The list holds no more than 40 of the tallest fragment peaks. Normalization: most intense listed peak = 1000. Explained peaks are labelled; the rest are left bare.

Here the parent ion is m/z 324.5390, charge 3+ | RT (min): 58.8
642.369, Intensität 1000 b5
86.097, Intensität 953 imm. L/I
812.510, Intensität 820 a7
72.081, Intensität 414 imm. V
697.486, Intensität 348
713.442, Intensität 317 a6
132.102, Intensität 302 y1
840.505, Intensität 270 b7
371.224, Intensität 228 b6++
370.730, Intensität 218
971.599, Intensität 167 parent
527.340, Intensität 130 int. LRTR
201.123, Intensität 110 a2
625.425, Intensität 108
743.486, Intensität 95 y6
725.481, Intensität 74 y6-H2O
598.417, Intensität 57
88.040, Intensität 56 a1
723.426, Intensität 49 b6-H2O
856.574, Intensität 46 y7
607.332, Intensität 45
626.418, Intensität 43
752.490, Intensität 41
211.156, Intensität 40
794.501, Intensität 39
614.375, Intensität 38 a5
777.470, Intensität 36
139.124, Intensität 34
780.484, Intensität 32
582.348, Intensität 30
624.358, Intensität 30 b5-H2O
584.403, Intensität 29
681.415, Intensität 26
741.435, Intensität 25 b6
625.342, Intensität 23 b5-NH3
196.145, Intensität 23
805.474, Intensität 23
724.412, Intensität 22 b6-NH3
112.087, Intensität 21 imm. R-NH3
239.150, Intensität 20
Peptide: DLRTRVVL (confidence 0.99)
Modified residues: none
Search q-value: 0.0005
Protein: Beta-glucuronidase (GUSB, P08236)
Species: Homo sapiens
Neutral mass: 970.595 Da
Residues the ladder does not order: R3-R5

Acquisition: Taxonomy: Homo sapiens. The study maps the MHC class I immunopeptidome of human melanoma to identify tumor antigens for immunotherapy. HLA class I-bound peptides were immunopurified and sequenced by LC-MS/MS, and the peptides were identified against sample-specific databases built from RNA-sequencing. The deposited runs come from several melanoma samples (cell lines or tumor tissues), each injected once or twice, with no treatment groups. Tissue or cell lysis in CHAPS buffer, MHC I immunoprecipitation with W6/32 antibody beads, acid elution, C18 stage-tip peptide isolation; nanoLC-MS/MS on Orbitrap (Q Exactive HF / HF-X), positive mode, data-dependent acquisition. Note that the peptides were measured with no protease digestion.